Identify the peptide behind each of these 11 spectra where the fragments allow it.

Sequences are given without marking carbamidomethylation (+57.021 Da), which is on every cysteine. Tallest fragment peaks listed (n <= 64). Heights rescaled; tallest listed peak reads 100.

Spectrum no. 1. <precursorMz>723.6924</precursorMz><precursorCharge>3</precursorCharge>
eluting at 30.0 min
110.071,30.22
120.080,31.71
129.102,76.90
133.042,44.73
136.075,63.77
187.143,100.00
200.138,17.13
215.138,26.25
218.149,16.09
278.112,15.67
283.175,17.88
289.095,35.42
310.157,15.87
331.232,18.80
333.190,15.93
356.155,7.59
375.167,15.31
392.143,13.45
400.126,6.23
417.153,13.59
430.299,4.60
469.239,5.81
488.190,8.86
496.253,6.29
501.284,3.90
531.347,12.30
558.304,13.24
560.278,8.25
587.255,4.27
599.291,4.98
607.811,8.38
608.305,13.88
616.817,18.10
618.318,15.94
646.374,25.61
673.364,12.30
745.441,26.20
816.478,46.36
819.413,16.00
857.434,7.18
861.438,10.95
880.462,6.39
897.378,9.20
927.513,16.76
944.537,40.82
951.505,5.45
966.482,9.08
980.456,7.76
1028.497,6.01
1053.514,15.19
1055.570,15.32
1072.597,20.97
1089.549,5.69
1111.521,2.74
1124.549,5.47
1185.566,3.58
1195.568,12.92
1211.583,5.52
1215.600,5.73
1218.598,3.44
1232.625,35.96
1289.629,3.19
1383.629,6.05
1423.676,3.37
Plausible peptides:
  KTDPSSLGATSASFNFGK(bio)K (0.20)
  KTDPSSLGATSASFNFGKK(bio) (0.15)
The fragments leave the site open.
Measured neutral mass: 2168.055 Da
Annotated peaks, assuming the first:
| m/z | ion |
|---|---|
| 129.102 | y1-H2O |
| 120.080 | F immonium |
| 819.413 | y5 |
| 1053.514 | y7 |
| 558.304 | y3 |
| 966.482 | y6 |
| 857.434 | b9 |
| 1211.583 | y9 |
| 1124.549 | y8 |
| 501.284 | y2 |
| 1185.566 | b13-H2O |

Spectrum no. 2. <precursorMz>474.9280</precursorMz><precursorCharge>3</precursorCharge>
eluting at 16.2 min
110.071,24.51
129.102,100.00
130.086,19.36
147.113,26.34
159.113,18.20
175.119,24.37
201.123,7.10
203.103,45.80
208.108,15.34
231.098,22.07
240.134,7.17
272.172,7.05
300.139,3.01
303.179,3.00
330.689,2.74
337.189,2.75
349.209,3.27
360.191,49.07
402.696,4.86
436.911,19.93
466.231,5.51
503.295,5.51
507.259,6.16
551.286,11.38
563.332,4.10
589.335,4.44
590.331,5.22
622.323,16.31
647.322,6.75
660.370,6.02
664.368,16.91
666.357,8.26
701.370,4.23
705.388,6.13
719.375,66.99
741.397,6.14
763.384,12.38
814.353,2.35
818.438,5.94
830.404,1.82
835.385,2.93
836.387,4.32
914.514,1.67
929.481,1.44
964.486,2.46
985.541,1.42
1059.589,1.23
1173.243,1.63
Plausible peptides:
  KYALQSAAGKDAAK as its M+1 isotope (0.90)
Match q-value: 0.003
Measured neutral mass: 1421.762 Da (M+1 peak)
Annotated peaks:
| m/z | ion |
|---|---|
| 129.102 | y1-H2O |
| 147.113 | y1 |
| 130.086 | y1-NH3 |
| 201.123 | y2-NH3 |
| 660.370 | y7 |
| 818.438 | y9 |
| 589.335 | y6 |
| 337.189 | b6-H2O²⁺ |
| 330.689 | y7²⁺ |
| 929.481 | y10-NH3 |
| 1059.589 | y11 |

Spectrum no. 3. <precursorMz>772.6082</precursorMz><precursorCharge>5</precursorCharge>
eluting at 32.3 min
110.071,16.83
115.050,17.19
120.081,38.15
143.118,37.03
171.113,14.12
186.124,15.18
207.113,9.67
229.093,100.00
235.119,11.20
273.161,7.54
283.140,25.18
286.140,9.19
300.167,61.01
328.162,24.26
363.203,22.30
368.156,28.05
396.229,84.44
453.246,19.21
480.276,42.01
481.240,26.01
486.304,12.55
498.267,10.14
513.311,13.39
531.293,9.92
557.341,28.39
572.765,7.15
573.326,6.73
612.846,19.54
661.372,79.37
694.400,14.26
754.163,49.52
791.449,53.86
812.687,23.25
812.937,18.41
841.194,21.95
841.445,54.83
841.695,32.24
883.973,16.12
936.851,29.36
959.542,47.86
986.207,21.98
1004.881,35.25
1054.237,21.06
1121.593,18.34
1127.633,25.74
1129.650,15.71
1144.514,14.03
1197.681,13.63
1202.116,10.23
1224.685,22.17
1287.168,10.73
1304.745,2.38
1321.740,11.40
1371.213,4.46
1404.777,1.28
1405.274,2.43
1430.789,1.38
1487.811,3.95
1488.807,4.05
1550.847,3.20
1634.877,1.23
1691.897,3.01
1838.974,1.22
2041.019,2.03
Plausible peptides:
  GGNVGINSFGFGGSNVHIILRPNTQPPPAPAPHATLPR as its M+1 isotope (0.45)
  GGNVGINSFGFGGSN(deam)VHIILRPNTQPPPAPAPHATLPR (0.15)
  GGNVGIN(deam)SFGFGGSNVHIILRPNTQPPPAPAPHATLPR (0.15)
  GGNVGINSFGFGGSNVHIILRPN(deam)TQPPPAPAPHATLPR (0.10)
Measured neutral mass: 3858.005 Da (M+1 peak)
Annotated peaks, assuming the first:
| m/z | ion |
|---|---|
| 229.093 | b3 |
| 396.229 | y7²⁺ |
| 661.372 | y13²⁺ |
| 300.167 | a4 |
| 791.449 | y7 |
| 959.542 | y9 |
| 480.276 | y9²⁺ |
| 120.081 | F immonium |
| 143.118 | internal-GI-CO |
| 1004.881 | y29³⁺ |
| 936.851 | y27³⁺ |
| 557.341 | y5 |
| 368.156 | b5-NH3 |
| 481.240 | b6-NH3 |
| 1127.633 | y11 |
| 328.162 | b4 |
| 363.203 | internal-PPPA |
| 1224.685 | y12 |
| 612.846 | y12²⁺ |
| 115.050 | b2 |
| 110.071 | H immonium |
| 694.400 | y6 |
| 171.113 | internal-GI |
| 1197.681 | y22²⁺ |
| 486.304 | y4 |
| 1321.740 | y13 |
| 235.119 | internal-PH |
| 498.267 | b6 |
| 531.293 | internal-PPPAPA |
| 1550.847 | y15 |
| 1405.274 | y27²⁺+i |
| 1404.777 | y27²⁺ |

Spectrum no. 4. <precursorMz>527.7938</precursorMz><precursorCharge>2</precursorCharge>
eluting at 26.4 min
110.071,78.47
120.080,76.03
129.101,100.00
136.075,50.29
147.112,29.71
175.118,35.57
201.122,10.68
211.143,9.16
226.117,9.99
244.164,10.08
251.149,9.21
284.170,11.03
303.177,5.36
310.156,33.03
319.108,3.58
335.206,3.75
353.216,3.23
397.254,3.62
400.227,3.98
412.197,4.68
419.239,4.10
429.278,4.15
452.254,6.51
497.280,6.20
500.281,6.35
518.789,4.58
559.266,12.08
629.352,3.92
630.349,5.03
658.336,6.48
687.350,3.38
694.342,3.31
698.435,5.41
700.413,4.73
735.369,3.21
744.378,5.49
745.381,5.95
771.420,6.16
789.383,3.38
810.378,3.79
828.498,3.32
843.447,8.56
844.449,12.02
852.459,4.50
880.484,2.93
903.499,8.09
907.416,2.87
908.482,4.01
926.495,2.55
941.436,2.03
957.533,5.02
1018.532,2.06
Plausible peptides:
  K(bio)GFVLHK (0.90)
Precursor error: -6.0 ppm
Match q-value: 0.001
Measured neutral mass: 1053.573 Da
Annotated peaks:
| m/z | ion |
|---|---|
| 129.101 | y1-H2O |
| 110.071 | H immonium |
| 120.080 | F immonium |
| 147.112 | y1 |
| 559.266 | b3 |
| 284.170 | y2 |
| 658.336 | b4 |
| 771.420 | b5 |
| 700.413 | y6 |
| 412.197 | b2 |
| 518.789 | p-H2O²⁺ |
| 908.482 | b6 |
| 397.254 | y3 |
| 880.484 | a6 |

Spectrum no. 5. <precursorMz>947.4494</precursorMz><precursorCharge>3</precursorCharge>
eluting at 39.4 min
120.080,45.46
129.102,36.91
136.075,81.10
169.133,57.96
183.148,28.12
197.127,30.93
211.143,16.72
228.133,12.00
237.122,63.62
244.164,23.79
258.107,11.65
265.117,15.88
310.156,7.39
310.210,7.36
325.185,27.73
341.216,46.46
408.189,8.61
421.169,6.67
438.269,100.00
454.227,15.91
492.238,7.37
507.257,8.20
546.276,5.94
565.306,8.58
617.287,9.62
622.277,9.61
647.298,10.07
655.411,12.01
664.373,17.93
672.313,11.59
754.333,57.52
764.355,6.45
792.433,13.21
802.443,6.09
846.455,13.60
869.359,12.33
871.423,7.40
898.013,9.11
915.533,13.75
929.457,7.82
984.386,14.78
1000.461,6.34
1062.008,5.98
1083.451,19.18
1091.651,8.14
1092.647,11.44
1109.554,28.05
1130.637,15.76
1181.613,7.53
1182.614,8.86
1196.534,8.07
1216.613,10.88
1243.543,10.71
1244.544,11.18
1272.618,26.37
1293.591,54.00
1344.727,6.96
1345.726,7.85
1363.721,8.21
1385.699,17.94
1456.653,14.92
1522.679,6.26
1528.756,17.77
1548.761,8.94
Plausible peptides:
  TYPVQEYFLEDCIQMTHFVPPPK as its M+1 isotope (0.55)
Measured neutral mass: 2839.326 Da (M+1 peak)
Annotated peaks:
| m/z | ion |
|---|---|
| 438.269 | y4 |
| 136.075 | Y immonium |
| 237.122 | a2 |
| 341.216 | y3 |
| 120.080 | F immonium |
| 129.102 | y1-H2O |
| 325.185 | internal-PVQ |
| 244.164 | y2 |
| 454.227 | internal-PVQE |
| 265.117 | b2 |
| 617.287 | internal-PVQEY |
| 1182.614 | y10+i |
| 1181.613 | y10 |
| 421.169 | internal-QEY |
| 764.355 | internal-PVQEYF |

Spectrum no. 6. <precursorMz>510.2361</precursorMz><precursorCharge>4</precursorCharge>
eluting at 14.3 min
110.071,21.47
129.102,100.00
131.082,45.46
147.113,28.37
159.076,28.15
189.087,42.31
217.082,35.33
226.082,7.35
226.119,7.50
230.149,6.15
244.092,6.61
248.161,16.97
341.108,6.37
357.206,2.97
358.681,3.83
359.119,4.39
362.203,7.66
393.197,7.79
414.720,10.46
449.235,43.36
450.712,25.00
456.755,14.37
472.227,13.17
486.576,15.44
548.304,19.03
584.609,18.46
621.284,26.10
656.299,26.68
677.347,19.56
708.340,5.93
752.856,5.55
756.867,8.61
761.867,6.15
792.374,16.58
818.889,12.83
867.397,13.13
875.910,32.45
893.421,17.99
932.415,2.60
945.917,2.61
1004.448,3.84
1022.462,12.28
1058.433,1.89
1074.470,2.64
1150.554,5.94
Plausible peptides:
  ASENNEN(deam)KKETDEVSNTK (0.80)
  ASENN(deam)ENKKETDEVSNTK (0.10)
The fragments leave the site open.
Measured neutral mass: 2036.915 Da
Annotated peaks, assuming the first:
| m/z | ion |
|---|---|
| 129.102 | y1-H2O |
| 131.082 | a2 |
| 449.235 | y4 |
| 189.087 | internal-SE-CO |
| 217.082 | internal-SE |
| 875.910 | y15²⁺ |
| 147.113 | y1 |
| 159.076 | b2 |
| 656.299 | y17³⁺ |
| 677.347 | y6 |
| 548.304 | y5 |
| 893.421 | y8 |
| 248.161 | y2 |
| 792.374 | y7 |
| 867.397 | y15-NH3²⁺ |
| 818.889 | y14²⁺ |
| 1022.462 | y9 |
| 362.203 | y3 |
| 226.082 | internal-EN-H2O |
| 244.092 | internal-EN |
| 341.108 | internal-NEN(deam)-H2O |
| 761.867 | y13²⁺ |
| 230.149 | y2-H2O |
| 1150.554 | y10 |
| 752.856 | y13-H2O²⁺ |
| 359.119 | internal-NEN(deam) |
| 1004.448 | y9-H2O |

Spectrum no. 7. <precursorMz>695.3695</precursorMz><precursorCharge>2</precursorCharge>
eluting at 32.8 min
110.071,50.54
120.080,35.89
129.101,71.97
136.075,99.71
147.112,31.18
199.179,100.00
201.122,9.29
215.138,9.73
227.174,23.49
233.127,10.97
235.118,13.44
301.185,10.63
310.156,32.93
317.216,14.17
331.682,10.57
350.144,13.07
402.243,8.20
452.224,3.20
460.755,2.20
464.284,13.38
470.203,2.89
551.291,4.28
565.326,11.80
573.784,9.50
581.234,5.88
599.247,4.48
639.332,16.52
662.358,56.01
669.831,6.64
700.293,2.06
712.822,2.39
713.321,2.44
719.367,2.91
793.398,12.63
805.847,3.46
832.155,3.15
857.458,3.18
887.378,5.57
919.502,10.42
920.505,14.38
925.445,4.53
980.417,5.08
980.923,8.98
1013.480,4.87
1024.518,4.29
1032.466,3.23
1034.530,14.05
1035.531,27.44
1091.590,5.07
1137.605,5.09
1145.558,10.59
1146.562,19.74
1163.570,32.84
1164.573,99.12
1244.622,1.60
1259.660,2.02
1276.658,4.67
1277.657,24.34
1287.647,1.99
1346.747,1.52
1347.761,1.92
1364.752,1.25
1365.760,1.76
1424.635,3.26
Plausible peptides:
  IIEDK(bio)TFGLK (0.90)
Precursor error: -9.3 ppm
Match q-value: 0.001
Measured neutral mass: 1388.724 Da
Annotated peaks:
| m/z | ion |
|---|---|
| 199.179 | a2 |
| 129.101 | y1-H2O |
| 120.080 | F immonium |
| 1163.570 | y8 |
| 147.112 | y1 |
| 227.174 | b2 |
| 317.216 | y3 |
| 1034.530 | y7 |
| 464.284 | y4 |
| 565.326 | y5 |
| 1145.558 | y8-H2O |
| 919.502 | y6 |
| 581.234 | internal-EDK(bio)-H2O |
| 1276.658 | y9 |
| 599.247 | internal-EDK(bio) |
| 700.293 | internal-EDK(bio)T |

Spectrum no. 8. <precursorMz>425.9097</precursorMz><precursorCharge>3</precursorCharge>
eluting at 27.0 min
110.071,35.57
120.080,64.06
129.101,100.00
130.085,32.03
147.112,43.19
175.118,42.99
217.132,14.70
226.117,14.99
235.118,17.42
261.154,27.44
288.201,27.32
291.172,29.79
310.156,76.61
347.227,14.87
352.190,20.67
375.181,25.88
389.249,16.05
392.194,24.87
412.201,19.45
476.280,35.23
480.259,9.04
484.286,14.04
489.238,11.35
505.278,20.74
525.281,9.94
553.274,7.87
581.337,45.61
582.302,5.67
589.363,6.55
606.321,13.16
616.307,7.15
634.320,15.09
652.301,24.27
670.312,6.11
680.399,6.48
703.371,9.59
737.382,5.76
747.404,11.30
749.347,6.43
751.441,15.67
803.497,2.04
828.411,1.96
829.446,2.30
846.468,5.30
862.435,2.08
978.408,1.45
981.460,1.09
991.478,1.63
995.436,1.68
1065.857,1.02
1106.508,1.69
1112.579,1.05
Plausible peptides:
  GK(bio)IGLPHSIK (0.90)
Precursor error: -7.5 ppm
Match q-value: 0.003
Measured neutral mass: 1274.707 Da
Annotated peaks:
| m/z | ion |
|---|---|
| 129.101 | y1-H2O |
| 581.337 | y5 |
| 147.112 | y1 |
| 110.071 | H immonium |
| 130.085 | y1-NH3 |
| 291.172 | y5²⁺ |
| 412.201 | b2 |
| 751.441 | y7 |
| 347.227 | y3 |
| 484.286 | y4 |
| 525.281 | b3 |
| 582.302 | b4 |
| 1112.579 | b9-NH3 |

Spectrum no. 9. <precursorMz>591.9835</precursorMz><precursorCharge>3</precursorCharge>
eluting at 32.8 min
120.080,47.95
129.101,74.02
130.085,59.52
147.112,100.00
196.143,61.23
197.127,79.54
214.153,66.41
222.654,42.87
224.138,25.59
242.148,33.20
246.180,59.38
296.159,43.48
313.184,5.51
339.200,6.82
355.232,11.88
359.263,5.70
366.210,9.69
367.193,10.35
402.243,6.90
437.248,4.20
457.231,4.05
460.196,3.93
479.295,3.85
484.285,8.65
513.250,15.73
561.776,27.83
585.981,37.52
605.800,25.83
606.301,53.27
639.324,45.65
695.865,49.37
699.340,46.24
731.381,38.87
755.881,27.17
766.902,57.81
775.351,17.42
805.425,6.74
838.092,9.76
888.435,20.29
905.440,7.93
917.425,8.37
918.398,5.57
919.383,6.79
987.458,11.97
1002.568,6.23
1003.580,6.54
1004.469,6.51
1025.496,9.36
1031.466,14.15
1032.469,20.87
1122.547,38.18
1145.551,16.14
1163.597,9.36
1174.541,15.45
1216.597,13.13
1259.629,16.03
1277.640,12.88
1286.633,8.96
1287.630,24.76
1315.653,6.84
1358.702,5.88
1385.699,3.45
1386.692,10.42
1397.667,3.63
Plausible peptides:
  QLAALN(deam)CSVRDWIVK (0.90)
Precursor error: +2.4 ppm
Measured neutral mass: 1772.929 Da
Annotated peaks:
| m/z | ion |
|---|---|
| 147.112 | y1 |
| 129.101 | y1-H2O |
| 214.153 | a2 |
| 130.085 | y1-NH3 |
| 246.180 | y2 |
| 766.902 | y13²⁺ |
| 606.301 | b11-H2O²⁺ |
| 695.865 | y11²⁺ |
| 699.340 | b12-H2O²⁺ |
| 639.324 | y10²⁺ |
| 296.159 | b3-NH3 |
| 731.381 | y12²⁺ |
| 585.981 | p-H2O³⁺ |
| 242.148 | b2 |
| 755.881 | b13-H2O²⁺ |
| 224.138 | b2-H2O |
| 1259.629 | y10-H2O |
| 1277.640 | y10 |
| 367.193 | b4-NH3 |
| 366.210 | b4-H2O |
| 805.425 | b14-H2O²⁺ |
| 1003.580 | y8+i |
| 1002.568 | y8 |
| 359.263 | y3 |
| 313.184 | b3 |
| 479.295 | b5-H2O |
| 1397.667 | b12-H2O |

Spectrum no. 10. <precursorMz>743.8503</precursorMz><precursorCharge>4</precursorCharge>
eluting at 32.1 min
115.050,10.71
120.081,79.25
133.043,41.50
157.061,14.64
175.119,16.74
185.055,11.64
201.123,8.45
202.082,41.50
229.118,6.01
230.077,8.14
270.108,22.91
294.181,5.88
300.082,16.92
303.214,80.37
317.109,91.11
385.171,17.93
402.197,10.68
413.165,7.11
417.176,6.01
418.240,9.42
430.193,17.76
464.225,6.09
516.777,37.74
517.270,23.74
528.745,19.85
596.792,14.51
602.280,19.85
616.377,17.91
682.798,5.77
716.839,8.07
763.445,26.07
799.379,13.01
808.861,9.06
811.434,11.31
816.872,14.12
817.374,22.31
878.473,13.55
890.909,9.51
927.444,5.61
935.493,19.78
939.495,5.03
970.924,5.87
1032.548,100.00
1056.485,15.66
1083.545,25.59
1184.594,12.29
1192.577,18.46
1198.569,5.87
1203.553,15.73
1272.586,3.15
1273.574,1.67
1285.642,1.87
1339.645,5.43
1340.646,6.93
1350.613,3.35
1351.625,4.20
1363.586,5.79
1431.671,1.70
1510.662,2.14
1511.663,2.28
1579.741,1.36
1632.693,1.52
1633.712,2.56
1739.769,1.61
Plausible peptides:
  SNDLFPVHHLDN(deam)NEFCPGDFVVDKR (0.40)
  SNDLFPVHHLDNN(deam)EFCPGDFVVDKR (0.30)
  SNDLFPVHHLDNNEFCPGDFVVDKR as its M+1 isotope (0.20)
Measured neutral mass: 2971.372 Da
Annotated peaks, assuming the first:
| m/z | ion |
|---|---|
| 1032.548 | y9 |
| 317.109 | b3 |
| 303.214 | y2 |
| 120.081 | F immonium |
| 133.043 | C(cam) immonium |
| 202.082 | b2 |
| 516.777 | y9²⁺ |
| 763.445 | y6 |
| 270.108 | internal-PGD |
| 935.493 | y8 |
| 1192.577 | y10 |
| 616.377 | y5 |
| 430.193 | b4 |
| 300.082 | b3-NH3 |
| 175.119 | y1 |
| 596.792 | y10²⁺ |
| 878.473 | y7 |
| 799.379 | y20³⁺ |
| 185.055 | b2-NH3 |
| 402.197 | a4 |
| 418.240 | y3 |
| 201.123 | internal-DL-CO |
| 230.077 | internal-ND |
| 413.165 | b4-NH3 |
| 1340.646 | y11+i |
| 229.118 | internal-DL |
| 417.176 | internal-PGDF |
| 1339.645 | y11 |
| 1633.712 | b14 |

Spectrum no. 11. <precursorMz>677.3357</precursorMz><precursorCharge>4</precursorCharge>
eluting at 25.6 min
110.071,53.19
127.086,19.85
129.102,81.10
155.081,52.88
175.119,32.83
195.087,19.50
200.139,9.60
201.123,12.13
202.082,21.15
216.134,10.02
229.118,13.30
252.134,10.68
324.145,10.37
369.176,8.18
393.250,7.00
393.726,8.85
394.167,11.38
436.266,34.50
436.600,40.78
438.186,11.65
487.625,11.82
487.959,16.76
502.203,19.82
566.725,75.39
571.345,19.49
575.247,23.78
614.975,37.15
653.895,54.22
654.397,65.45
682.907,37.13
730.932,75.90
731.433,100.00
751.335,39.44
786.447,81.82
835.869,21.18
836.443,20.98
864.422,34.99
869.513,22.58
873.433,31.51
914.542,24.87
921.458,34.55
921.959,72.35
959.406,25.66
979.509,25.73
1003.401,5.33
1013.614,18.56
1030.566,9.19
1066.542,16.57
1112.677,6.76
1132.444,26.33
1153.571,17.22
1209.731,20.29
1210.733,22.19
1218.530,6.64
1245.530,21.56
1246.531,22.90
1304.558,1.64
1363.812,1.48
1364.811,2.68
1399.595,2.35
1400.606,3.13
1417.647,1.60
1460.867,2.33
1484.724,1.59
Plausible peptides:
  HWNHPDSEELPGPPVVKPQSVTVR as its M+1 isotope (0.90)
Measured neutral mass: 2705.314 Da (M+1 peak)
Annotated peaks:
| m/z | ion |
|---|---|
| 731.433 | y14²⁺+i |
| 786.447 | y7 |
| 730.932 | y14²⁺ |
| 566.725 | b9²⁺ |
| 654.397 | y12²⁺+i |
| 653.895 | y12²⁺ |
| 110.071 | H immonium |
| 436.600 | y12³⁺+i |
| 436.266 | y12³⁺ |
| 175.119 | y1 |
| 1132.444 | b9 |
| 914.542 | y8 |
| 575.247 | b4 |
| 1246.531 | b10+i |
| 1210.733 | y11+i |
| 1245.530 | b10 |
| 1209.731 | y11 |
| 502.203 | b8²⁺ |
| 1013.614 | y9 |
| 487.959 | y14³⁺+i |
| 487.625 | y14³⁺ |
| 438.186 | b3 |
| 394.167 | b6²⁺ |
| 252.134 | internal-PGP |
| 324.145 | b2 |
| 393.726 | y7²⁺ |
| 393.250 | internal-PPVV |
| 1112.677 | y10 |
| 1003.401 | b8 |
| 1400.606 | b12+i |
| 1364.811 | y13+i |
| 1399.595 | b12 |
| 1460.867 | y14 |
| 1363.812 | y13 |

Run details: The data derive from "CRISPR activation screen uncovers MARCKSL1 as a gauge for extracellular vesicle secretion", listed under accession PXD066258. Biological source: Homo sapiens. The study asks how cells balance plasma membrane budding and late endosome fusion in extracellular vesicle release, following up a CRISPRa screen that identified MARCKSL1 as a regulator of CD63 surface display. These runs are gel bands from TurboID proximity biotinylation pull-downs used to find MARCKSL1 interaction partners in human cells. TurboID streptavidin pull-down gel bands; reduction, alkylation, in-gel trypsin digestion. The protein sample was treated with trypsin for digestion. Acquired with HCD fragmentation.